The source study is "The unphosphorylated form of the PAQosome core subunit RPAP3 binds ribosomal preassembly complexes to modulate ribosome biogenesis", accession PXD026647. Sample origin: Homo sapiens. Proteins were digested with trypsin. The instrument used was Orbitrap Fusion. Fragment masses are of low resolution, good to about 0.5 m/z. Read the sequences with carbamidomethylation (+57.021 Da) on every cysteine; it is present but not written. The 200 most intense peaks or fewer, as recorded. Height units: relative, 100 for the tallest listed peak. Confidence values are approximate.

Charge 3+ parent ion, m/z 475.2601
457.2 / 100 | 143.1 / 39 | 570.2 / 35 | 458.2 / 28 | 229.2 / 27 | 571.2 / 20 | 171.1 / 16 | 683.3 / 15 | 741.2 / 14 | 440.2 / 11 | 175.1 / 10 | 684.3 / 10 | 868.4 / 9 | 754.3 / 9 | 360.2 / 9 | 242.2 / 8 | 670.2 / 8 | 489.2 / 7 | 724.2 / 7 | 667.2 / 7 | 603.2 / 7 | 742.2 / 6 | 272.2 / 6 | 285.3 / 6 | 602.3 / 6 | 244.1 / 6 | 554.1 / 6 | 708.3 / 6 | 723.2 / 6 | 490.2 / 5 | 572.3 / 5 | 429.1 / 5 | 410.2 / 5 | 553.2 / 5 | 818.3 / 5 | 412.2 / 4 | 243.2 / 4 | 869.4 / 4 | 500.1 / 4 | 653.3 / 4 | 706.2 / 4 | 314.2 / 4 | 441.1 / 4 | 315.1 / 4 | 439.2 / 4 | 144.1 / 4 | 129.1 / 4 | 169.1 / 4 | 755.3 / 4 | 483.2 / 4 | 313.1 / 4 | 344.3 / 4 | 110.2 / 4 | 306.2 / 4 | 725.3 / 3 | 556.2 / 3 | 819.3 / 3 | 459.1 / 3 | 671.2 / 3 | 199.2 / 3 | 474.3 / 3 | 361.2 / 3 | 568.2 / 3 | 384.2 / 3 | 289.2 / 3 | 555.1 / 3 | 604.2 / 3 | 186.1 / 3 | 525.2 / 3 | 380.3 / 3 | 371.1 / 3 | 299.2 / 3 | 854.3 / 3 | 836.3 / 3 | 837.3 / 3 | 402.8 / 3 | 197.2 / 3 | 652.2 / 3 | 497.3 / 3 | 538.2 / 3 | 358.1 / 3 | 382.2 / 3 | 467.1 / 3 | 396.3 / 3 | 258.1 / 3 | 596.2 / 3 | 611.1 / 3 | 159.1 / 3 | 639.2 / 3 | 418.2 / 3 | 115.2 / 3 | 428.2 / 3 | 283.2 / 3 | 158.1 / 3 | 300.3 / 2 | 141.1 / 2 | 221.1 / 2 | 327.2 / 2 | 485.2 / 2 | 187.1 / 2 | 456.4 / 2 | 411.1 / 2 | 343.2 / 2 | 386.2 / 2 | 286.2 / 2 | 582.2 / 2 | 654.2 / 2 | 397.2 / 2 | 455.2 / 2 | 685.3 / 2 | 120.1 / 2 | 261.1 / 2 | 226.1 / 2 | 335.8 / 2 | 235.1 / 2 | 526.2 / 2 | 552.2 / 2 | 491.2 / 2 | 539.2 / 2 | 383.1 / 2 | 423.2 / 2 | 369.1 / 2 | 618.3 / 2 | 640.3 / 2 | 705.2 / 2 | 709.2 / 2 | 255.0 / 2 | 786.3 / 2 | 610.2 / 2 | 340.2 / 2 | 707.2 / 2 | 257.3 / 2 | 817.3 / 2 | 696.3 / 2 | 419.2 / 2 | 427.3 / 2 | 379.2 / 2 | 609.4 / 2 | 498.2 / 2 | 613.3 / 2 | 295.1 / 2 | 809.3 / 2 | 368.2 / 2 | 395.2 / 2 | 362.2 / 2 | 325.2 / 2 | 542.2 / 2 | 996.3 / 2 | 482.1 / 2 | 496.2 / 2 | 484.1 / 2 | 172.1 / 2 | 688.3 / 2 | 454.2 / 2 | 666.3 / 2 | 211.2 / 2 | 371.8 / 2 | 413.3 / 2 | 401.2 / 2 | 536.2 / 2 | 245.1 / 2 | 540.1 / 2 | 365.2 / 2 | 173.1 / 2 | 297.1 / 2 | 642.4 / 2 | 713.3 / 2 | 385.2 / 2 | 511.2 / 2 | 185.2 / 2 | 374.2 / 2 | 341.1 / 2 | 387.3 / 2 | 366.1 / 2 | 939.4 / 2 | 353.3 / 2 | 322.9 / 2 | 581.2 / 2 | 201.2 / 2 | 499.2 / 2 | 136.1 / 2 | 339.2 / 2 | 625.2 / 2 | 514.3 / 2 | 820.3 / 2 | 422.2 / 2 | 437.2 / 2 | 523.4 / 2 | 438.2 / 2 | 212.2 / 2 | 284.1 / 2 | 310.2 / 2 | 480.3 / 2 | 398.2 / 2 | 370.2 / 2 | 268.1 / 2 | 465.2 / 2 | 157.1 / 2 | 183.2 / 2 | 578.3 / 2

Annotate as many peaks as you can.
175.1 [y1], 289.2 [y2], 360.2 [y3], 457.2 [y4], 229.2 [y4(2+)], 570.2 [y5], 683.3 [y6], 754.3 [y7], 868.4 [y8], 171.1 [b2], 242.2 [b3], 313.1 [b4], 428.2 [b5], 485.2 [b6], 670.2 [b8], 741.2 [b9], 440.2 [y4-17], 143.1 [a2], 441.1 [y4-17 M+1], 458.2 [y4 M+1], 671.2 [b8 M+1], 742.2 [b9 M+1], 755.3 [y7 M+1], 869.4 [y8 M+1]

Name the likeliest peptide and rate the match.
{"GIAADGANALLPANR": "confident"}

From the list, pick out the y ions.
y1, y2, y3, y4, y5, y6, y7 and y8.

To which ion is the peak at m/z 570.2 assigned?
Peak m/z 570.2 -> y5: the last 5 residues (LPANR), charge 1+.

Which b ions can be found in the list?
b2, b3, b4, b5, b6, b8 and b9.

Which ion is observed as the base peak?
m/z 457.2 is labelled y4, which refers to the last 4 residues (PANR), charge 1+.